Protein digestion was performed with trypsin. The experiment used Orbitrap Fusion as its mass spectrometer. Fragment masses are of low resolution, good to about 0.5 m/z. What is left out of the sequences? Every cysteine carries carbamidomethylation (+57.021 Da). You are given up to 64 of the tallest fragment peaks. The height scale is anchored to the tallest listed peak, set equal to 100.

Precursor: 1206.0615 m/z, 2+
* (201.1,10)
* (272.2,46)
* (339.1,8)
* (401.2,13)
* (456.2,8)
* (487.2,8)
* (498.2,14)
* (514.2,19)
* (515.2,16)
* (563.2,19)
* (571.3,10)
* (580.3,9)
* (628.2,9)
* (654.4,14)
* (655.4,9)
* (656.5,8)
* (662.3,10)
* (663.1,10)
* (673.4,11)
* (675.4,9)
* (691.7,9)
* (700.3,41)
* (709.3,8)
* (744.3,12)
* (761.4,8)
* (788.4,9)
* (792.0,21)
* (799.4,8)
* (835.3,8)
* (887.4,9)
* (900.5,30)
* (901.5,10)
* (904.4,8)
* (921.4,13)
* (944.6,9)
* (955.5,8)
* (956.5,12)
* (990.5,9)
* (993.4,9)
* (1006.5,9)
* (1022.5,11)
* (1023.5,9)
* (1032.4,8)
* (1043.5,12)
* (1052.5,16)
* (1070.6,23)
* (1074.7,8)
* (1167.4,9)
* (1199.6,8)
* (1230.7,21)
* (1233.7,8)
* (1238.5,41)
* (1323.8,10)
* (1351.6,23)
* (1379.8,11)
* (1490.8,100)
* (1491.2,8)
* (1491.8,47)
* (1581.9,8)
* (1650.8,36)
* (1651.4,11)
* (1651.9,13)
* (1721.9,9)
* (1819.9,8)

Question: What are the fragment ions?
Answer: 1490.8 -> y13, 272.2 -> y2, 700.3 -> y6, 1650.8 -> y14, 900.5 -> y8, 1070.6 -> y10, 1230.7 -> y11, 514.2 -> y4, 921.4 -> b8, 401.2 -> y3, 744.3 -> b7-NH3, 673.4 -> b6-NH3, 662.3 -> a6, 901.5 -> y8 isotope, 990.5 -> a9, 1721.9 -> y15, 761.4 -> b7, 904.4 -> b8-NH3, 799.4 -> y7

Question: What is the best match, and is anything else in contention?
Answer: VFSQNNACPYCGLTVGELEPR (99%)

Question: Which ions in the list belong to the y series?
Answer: y2, y3, y4, y6, y7, y8, y10, y11, y13, y14 and y15.

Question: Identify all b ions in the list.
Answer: b7 and b8.

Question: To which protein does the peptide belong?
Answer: UvrABC system protein A (uvrA, A9A4M2), residues 245 to 265.

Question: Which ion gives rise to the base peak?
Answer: It is y13 at m/z 1490.8: the last 13 residues (PYCGLTVGELEPR), charge 1+.